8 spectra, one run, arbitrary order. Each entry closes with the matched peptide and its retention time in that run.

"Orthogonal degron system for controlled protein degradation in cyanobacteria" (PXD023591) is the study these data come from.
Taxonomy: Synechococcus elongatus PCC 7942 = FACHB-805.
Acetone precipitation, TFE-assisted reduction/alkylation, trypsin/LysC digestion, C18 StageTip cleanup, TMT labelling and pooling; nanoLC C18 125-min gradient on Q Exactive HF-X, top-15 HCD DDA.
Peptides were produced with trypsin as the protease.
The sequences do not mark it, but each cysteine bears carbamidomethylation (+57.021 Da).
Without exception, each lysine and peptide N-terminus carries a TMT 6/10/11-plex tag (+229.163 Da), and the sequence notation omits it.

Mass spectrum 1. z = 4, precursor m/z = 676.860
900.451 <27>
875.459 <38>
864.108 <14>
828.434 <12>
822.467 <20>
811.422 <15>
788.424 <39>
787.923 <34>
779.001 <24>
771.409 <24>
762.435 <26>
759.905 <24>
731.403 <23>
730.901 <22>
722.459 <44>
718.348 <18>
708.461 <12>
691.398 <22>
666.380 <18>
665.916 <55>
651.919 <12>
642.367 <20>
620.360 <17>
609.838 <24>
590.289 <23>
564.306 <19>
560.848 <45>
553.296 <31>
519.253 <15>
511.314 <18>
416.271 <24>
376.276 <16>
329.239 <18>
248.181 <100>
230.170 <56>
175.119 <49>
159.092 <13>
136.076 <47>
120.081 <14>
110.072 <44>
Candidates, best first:
* VLENHPGEILENVAELQASAADR 99%
Marked peaks:
H immonium: 110.07
y1: 175.12
intact tag: 230.17
b1: 329.24
y5: 519.25
b8++: 553.30
y6: 590.29
b9++: 609.84
b10++: 666.38
y7: 718.35
b11++: 730.90
b11++ isotope: 731.40
b12++: 787.92
b12++ isotope: 788.42
b5: 822.47
Eluted at 73.3 min

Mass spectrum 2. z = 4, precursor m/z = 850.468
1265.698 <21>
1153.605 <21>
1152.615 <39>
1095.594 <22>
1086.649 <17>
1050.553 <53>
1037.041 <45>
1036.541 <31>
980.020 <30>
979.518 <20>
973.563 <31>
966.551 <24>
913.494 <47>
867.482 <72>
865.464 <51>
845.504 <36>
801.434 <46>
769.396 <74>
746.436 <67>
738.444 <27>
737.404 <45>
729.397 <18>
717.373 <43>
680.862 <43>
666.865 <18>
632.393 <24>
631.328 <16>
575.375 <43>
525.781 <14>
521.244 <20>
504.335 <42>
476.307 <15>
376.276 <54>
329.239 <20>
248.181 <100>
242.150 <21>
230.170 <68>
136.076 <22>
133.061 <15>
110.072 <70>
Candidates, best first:
* SQSANPVHPNVLQQIDNIQIQVNQQK 99%
Marked peaks:
H immonium: 110.07
intact tag: 230.17
int(LQ): 242.15
y1: 376.28
y2: 504.34
b8++: 525.78
b10++: 631.33
y3: 632.39
b11++: 680.86
b5: 717.37
b12++: 737.40
y4: 746.44
b13++: 801.43
y5: 845.50
b14++: 865.46
b7: 913.49
y6: 973.56
b16++: 979.52
b16++ isotope: 980.02
b17++: 1036.54
b17++ isotope: 1037.04
b8: 1050.55
y7: 1086.65
Eluted at 66.1 min

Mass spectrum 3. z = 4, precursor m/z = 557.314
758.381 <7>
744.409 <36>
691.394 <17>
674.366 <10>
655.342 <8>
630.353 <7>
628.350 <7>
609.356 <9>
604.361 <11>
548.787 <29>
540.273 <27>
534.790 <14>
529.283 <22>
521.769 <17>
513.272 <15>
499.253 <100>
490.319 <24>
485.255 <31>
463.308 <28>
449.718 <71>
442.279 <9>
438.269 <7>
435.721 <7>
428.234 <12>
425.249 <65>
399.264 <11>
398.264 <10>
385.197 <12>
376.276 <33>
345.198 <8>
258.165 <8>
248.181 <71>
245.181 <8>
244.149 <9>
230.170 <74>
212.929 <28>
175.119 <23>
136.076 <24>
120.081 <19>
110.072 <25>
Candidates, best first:
* ELHCEVVVGGILSNNK 99%
Marked peaks:
H immonium: 110.07
intact tag: 230.17
y1: 376.28
b4++: 385.20
b5++: 449.72
y2: 490.32
b6++: 499.25
b7++: 548.79
y3: 604.36
b3: 609.36
b10++: 655.34
y4-NH3: 674.37
y4: 691.39
Eluted at 55.6 min

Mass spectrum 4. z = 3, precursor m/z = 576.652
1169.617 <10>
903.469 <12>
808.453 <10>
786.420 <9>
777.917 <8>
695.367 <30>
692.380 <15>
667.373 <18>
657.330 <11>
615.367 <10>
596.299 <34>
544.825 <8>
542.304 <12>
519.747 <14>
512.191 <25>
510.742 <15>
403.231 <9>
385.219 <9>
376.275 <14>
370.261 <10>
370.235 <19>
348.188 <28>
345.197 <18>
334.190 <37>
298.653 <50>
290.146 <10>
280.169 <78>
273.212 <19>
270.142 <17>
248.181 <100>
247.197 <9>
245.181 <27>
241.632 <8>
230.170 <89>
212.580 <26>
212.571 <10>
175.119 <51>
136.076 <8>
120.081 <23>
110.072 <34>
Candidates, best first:
* DHGGVIFVDLRDR 99%
Marked peaks:
H immonium: 110.07
F immonium: 120.08
y1: 175.12
intact tag: 230.17
b2++: 241.63
b3++: 270.14
y4++: 280.17
y2: 290.15
b4++: 298.65
b1: 345.20
b5++: 348.19
int(DLR): 385.22
y4-NH3: 542.30
b4: 596.30
y5-NH3: 657.33
a5: 667.37
y12++: 692.38
b5: 695.37
b6: 808.45
y7-NH3: 903.47
b9: 1169.62
Eluted at 41.5 min

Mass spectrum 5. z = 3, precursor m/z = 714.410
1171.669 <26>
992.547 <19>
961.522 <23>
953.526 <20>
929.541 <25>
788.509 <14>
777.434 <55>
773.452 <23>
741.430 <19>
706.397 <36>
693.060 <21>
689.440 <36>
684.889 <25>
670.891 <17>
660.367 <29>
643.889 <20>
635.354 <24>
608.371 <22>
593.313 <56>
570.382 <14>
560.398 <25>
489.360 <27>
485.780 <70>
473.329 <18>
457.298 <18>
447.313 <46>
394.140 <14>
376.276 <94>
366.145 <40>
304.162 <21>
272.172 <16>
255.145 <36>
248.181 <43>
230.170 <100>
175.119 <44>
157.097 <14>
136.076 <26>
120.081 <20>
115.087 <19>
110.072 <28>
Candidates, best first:
* NLLREDLEGVLSTLSPR 99%
Marked peaks:
y1: 175.12
intact tag: 230.17
y2-NH3: 255.15
y2: 272.17
b2: 457.30
b6++: 485.78
b3: 570.38
b9++: 635.35
y6: 660.37
b10++: 684.89
b11++: 741.43
y7: 773.45
y9: 929.54
b6-NH3: 953.53
y11: 1171.67
Eluted at 84.9 min

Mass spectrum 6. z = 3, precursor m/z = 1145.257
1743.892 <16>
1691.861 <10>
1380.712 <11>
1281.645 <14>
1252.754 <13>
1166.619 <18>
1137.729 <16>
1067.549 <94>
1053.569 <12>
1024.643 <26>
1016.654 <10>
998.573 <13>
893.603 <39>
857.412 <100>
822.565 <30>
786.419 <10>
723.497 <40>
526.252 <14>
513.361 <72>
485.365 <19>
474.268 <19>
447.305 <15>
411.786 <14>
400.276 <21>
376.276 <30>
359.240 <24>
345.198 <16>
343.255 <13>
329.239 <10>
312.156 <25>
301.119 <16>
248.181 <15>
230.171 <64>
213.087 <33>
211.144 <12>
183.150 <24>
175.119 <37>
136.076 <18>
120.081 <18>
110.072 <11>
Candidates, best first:
* LGIPIVAMLDTNCDPDVVDVPIPGNDDAIR 99%
Marked peaks:
y1: 175.12
int(IP-CO): 183.15
int(IP): 211.14
int(DP): 213.09
intact tag: 230.17
int(PDV): 312.16
b1: 343.26
y3: 359.24
b2: 400.28
y4: 474.27
a3: 485.37
b3: 513.36
int(PDVVD): 526.25
b5: 723.50
b6: 822.57
y8: 857.41
b7: 893.60
b8: 1024.64
y10: 1067.55
b9: 1137.73
y11: 1166.62
b10: 1252.75
y12: 1281.65
y13: 1380.71
y16: 1691.86
Eluted at 117.4 min

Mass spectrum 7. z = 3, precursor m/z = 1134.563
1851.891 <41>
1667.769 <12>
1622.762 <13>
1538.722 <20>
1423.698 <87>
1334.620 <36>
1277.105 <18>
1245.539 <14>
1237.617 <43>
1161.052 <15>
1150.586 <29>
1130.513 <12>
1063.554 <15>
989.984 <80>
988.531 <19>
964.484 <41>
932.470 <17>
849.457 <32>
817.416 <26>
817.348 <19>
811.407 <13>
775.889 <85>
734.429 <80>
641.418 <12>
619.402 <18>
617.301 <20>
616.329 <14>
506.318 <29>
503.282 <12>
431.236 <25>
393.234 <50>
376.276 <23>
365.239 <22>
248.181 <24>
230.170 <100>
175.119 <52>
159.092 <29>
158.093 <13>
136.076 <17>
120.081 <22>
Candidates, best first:
* YILDDRPEGFDALEDWSSVFSLGEQQR 99%
Marked peaks:
F immonium: 120.08
Y immonium: 136.08
y1-NH3: 158.09
W immonium: 159.09
y1: 175.12
intact tag: 230.17
a1: 365.24
b1: 393.23
y3: 431.24
b6++: 503.28
b2: 506.32
b8++: 616.33
y5: 617.30
b3: 619.40
b4: 734.43
b11++: 775.89
b12++: 811.41
y7: 817.42
b5: 849.46
b14++: 932.47
y8: 964.48
b6-NH3: 988.53
b15++: 989.98
y9: 1063.55
y10: 1150.59
b18-H2O++: 1161.05
y11: 1237.62
y22++: 1277.11
y23++: 1334.62
y12: 1423.70
y13: 1538.72
y14: 1667.77
y16: 1851.89
Eluted at 104.6 min

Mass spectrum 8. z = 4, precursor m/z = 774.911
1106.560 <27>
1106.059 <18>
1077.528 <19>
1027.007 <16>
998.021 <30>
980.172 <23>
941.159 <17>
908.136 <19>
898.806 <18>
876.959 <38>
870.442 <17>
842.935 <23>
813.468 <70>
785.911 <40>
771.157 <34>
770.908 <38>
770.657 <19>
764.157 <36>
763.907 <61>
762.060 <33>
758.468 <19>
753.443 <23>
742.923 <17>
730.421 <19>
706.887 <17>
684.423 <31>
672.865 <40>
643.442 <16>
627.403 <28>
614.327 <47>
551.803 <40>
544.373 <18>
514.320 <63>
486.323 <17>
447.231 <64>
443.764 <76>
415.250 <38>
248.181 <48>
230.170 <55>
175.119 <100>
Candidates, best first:
* GQVLGEITNDRNPELETDRQNLVTR 99%
Marked peaks:
y1: 175.12
intact tag: 230.17
b2: 415.25
y7++: 443.76
a3: 486.32
b3: 514.32
y9++: 551.80
y15+++: 614.33
b4: 627.40
y11++: 672.87
b5: 684.42
b11++: 706.89
y6: 730.42
y19+++: 762.06
b12++: 763.91
precursor-NH3++++: 770.66
precursor-NH3++++ isotope: 770.91
precursor-NH3++++ 2nd isotope: 771.16
y13++: 785.91
b6: 813.47
y14++: 842.94
b21+++: 870.44
b14++: 876.96
b22+++: 908.14
b23+++: 941.16
b16++: 998.02
y17-NH3++: 1027.01
y18-NH3++: 1077.53
b18++: 1106.06
b18++ isotope: 1106.56
Eluted at 48.8 min